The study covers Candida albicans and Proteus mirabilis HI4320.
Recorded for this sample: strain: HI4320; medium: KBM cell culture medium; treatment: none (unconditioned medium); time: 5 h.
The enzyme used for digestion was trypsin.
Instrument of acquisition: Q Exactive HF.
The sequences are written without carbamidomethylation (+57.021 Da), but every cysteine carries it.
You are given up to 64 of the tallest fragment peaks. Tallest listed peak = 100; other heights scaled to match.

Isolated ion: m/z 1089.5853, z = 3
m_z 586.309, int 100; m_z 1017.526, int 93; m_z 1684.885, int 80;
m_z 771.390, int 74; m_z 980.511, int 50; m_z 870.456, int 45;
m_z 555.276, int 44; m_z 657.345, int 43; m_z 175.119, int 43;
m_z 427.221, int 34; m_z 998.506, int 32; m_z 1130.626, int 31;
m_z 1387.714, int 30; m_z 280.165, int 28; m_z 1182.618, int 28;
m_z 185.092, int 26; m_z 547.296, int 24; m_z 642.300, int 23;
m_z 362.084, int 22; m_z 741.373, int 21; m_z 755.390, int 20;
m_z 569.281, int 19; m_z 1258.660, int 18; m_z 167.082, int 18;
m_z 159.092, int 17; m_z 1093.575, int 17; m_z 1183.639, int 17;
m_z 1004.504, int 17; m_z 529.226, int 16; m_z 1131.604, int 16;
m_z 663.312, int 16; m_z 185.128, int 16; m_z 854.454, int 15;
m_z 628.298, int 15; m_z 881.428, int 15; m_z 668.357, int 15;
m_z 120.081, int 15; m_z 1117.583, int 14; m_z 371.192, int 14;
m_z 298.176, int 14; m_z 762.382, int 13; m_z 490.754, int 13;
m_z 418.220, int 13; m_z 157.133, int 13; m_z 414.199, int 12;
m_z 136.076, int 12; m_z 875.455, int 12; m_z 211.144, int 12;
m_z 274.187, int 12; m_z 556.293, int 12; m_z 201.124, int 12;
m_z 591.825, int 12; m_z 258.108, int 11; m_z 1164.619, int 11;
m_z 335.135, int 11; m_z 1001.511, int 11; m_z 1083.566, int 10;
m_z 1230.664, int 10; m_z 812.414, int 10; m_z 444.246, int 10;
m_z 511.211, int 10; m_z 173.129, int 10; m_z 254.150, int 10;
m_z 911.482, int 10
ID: VPTNTDILGSIALSSLPSIEQIFVNAPAGWR 0.99
Formula: C148H236N38O45 | Theoretical neutral mass: 3265.7347 Da | Error: -0.2 ppm | Backbone bonds with an ion: 16 of 30 | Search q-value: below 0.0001 | Source protein: Glutamate synthase [NADPH] large chain (gltB, B4EXM7) | Residues: 119-149 | Species: Proteus mirabilis | Order taken from the database: V1-T3, N4-D6, I11-L16, P17-I19, Q21-I22, P27-A28, G29-W30
Peak annotations: 120.081 imm(F), 157.133 internal IA-28, 159.092 imm(W), 167.082 internal PS-18, 173.129 internal SI-28, 175.119 y_1, 185.092 internal PS, 185.128 internal IA, 201.124 internal SI, 211.144 internal LP, 258.108 internal EQ, 280.165 b_3-18, 298.176 b_3, 371.192 internal IEQ, 414.199 internal PTNT, 418.220 y_3, 427.221 y_8-17^2+, 529.226 internal PTNTD, 555.276 internal PSIEQ, 569.281 y_5-17, 586.309 y_5, 628.298 b_6, 657.345 y_6, 668.357 internal PSIEQI, 741.373 b_7, 771.390 y_7, 854.454 b_8, 870.456 y_8, 911.482 b_9, 980.511 b_10-18, 998.506 b_10, 1017.526 y_9, 1083.566 prec-18^3+, 1093.575 b_11-18, 1164.619 b_12-18, 1258.660 y_11, 1387.714 y_12, 1684.885 y_15